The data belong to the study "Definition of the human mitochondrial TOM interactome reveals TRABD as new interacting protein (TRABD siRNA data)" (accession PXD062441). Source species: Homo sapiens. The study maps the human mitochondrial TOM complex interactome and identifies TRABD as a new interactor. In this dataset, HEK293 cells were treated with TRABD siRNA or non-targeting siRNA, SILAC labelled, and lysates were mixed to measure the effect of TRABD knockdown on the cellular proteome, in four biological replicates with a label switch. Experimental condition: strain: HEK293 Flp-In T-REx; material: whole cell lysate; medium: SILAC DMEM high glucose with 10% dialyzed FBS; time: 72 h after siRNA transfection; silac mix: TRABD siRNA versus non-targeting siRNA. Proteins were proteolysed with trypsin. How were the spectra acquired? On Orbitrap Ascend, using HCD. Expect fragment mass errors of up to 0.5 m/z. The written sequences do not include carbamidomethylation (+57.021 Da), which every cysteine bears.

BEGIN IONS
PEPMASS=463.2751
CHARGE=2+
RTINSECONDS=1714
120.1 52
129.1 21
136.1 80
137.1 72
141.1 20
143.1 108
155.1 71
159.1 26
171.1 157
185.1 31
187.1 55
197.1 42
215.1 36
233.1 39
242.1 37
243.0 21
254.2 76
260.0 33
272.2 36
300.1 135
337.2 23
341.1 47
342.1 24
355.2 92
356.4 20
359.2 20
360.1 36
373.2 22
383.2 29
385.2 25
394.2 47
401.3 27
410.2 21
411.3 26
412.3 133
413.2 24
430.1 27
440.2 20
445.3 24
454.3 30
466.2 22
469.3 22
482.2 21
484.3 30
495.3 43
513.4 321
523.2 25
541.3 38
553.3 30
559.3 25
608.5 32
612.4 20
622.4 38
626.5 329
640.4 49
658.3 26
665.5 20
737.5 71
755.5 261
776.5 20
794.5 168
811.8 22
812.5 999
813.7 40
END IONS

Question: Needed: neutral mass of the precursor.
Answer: Mass (neutral) 924.536 Da, computed as (m/z − 1.00728) × 2.

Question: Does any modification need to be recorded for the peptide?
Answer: Yes, this peptide has a heavy SILAC label on K9.

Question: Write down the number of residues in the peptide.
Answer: Number of residues: 9.

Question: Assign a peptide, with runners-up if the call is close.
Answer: {"LGELTGTVK[Label:13C(6)15N(2)]": "secure, 99%"}

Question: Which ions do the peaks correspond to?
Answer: 143.1 a2, 155.1 y1, 171.1 b2, 254.2 y2, 272.2 a3, 300.1 b3, 337.2 y3-18, 355.2 y3, 356.4 y3 M+1, 385.2 a4, 394.2 y4-18, 412.3 y4, 413.2 b4, 495.3 y5-18, 513.4 y5, 553.3 b6-18, 608.5 y6-18, 626.5 y6, 737.5 y7-18, 755.5 y7, 794.5 y8-18, 812.5 y8, 813.7 y8 M+1

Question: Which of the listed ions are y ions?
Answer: y1, y2, y3, y4, y5, y6, y7 and y8.